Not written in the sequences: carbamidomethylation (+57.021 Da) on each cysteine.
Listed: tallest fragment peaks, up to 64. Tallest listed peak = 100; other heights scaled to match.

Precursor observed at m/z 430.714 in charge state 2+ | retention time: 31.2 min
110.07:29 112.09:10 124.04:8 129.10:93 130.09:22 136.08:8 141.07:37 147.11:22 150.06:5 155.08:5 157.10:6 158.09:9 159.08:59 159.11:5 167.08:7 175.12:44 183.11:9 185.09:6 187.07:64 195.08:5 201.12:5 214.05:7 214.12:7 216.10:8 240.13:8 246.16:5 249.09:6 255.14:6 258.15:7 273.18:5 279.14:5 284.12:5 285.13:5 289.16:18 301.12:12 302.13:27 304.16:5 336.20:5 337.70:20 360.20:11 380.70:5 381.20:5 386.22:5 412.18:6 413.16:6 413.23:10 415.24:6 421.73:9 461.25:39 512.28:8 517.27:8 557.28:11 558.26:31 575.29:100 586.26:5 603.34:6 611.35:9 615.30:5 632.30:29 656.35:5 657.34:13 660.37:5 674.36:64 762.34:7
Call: GEVNTNAR
Assignment confidence: very high, 99%
Molecular formula: C33H57N13O14; Monoisotopic mass: 859.4148 Da; Intensity explained: 47%; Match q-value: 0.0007; From protein: Galectin-8 (Lgals8, Q9JL15); Location: 204-211; Observed mass: 859.413 Da; Order not fixed by the main ion series: G1-E2
Explained peaks: 112.09 [immonium R-NH3]; 158.09 [y1-NH3]; 159.08 [a2]; 175.12 [y1]; 187.07 [b2]; 214.12 [internal VN]; 216.10 [internal NT]; 246.16 [y2]; 258.15 [a3]; 279.14 [y5-H2O 2+]; 360.20 [y3]; 461.25 [y4]; 557.28 [y5-H2O]; 558.26 [y5-NH3]; 575.29 [y5]; 656.35 [y6-H2O]; 674.36 [y6]

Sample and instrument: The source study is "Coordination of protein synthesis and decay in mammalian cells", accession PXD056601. Sample species: Mus musculus. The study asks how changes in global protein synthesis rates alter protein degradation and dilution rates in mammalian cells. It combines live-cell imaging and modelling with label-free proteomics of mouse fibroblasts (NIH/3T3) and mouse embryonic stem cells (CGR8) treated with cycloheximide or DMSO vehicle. Enzyme: trypsin. Precursors were fragmented using HCD; instrument: Orbitrap Exploris 480.